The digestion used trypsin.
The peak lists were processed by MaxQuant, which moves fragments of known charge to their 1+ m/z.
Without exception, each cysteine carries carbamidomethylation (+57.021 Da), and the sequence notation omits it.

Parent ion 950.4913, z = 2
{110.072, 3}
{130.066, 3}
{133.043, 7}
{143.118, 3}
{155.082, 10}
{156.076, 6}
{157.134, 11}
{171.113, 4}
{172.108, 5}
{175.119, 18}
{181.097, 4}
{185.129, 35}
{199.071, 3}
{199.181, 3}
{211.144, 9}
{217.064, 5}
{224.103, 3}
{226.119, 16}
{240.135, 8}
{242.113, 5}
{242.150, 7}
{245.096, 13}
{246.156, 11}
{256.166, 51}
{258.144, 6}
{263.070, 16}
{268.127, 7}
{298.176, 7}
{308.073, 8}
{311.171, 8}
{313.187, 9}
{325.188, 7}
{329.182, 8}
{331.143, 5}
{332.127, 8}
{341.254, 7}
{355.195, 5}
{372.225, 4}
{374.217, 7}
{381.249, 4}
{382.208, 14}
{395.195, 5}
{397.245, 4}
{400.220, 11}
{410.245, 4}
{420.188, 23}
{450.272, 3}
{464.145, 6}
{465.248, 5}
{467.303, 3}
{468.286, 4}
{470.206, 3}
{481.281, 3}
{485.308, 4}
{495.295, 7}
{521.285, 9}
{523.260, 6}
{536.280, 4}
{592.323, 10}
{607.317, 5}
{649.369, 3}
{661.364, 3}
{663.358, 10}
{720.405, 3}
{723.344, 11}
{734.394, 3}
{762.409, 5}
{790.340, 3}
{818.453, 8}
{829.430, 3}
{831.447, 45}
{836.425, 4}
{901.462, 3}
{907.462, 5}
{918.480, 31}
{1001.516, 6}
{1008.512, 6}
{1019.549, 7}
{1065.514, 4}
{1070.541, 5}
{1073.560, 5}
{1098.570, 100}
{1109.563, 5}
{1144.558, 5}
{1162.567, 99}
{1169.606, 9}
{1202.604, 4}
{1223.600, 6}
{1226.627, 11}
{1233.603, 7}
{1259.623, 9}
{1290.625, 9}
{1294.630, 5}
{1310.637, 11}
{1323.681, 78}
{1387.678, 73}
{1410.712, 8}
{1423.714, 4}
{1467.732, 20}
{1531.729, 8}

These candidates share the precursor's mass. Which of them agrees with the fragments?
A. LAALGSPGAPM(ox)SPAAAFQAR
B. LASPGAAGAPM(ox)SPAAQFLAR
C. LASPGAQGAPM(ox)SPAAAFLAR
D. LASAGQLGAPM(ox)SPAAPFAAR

LAALGSPGAPM(ox)SPAAAFQAR (A). Match counts for b and y ions: 17 for A, 3 for B, 3 for C and 6 for D.

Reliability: 99%
Matched peaks:
- 175.119: y1
- 246.156: y2
- 374.217: y3
- 521.285: y4
- 592.323: y5
- 663.358: y6
- 734.394: y7
- 831.447: y8
- 918.480: y9
- 1065.514: y10
- 1162.567: y11
- 1233.603: y12
- 1290.625: y13
- 1387.678: y14
- 1531.729: y16
- 185.129: b2
- 256.166: b3
- 901.462: y9-NH3
- 1001.516: y10-CH4SO
- 1098.570: y11-CH4SO
- 1144.558: y11-H2O
- 1169.606: y12-CH4SO
- 1226.627: y13-CH4SO
- 1323.681: y14-CH4SO
- 1410.712: y15-CH4SO
- 1467.732: y16-CH4SO
- 495.295: b6-H2O
- 649.369: b8-H2O
- 720.405: b9-H2O
- 157.134: a2
- 143.118: LG-CO internal
- 155.082: PG internal
- 171.113: LG internal
- 224.103: GSP-H2O internal
- 226.119: PGA internal
- 240.135: PAA internal
- 242.113: GSP internal
- 242.150: ALG internal
- 245.096: PM(ox) internal
- 258.144: LGS internal
- 311.171: PAAA internal
- 313.187: AALG internal
- 329.182: ALGS internal
- 332.127: PM(ox)S internal
- 355.195: LGSP internal
- 470.206: PGAPM(ox) internal